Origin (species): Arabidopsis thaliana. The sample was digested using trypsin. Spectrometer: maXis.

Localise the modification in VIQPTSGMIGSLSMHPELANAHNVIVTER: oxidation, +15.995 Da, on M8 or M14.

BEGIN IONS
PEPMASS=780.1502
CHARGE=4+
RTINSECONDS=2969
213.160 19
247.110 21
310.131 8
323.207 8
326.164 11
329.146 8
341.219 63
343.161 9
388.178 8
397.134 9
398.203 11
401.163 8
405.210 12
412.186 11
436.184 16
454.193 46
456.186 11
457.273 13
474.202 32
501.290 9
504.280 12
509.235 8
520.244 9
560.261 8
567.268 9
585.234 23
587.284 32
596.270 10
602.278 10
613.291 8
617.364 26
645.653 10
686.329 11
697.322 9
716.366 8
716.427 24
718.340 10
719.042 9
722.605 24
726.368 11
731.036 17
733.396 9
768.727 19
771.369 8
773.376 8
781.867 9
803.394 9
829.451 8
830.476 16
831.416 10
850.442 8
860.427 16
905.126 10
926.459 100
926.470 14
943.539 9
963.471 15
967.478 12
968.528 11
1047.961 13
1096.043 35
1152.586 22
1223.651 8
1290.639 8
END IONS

The modification is assigned to M14: VIQPTSGMIGSLSM[Oxidation]HPELANAHNVIVTER. y21+++ at 768.727, y20++ at 1096.043 and y21++ at 1152.586 can be explained by M14 but not by M8.

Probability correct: 99%
Labelled peaks:
- y3, 405.210
- y4, 504.280
- y5, 617.364
- y6, 716.427
- y7, 830.476
- y11, 1223.651
- y13++, 733.396
- y15++, 850.442
- y17++, 967.478
- y20++, 1096.043
- y20+++, 731.036
- y21++, 1152.586
- y21+++, 768.727
- y23+++, 831.416
- y24+++, 860.427
- y26+++, 926.459
- b2, 213.160
- b3, 341.219
- b26+++, 905.126
- y3-NH3, 388.178
- b3-H2O, 323.207
- int PTSG, 343.161
- int PTSGM, 474.202
- int PTSGMI, 587.284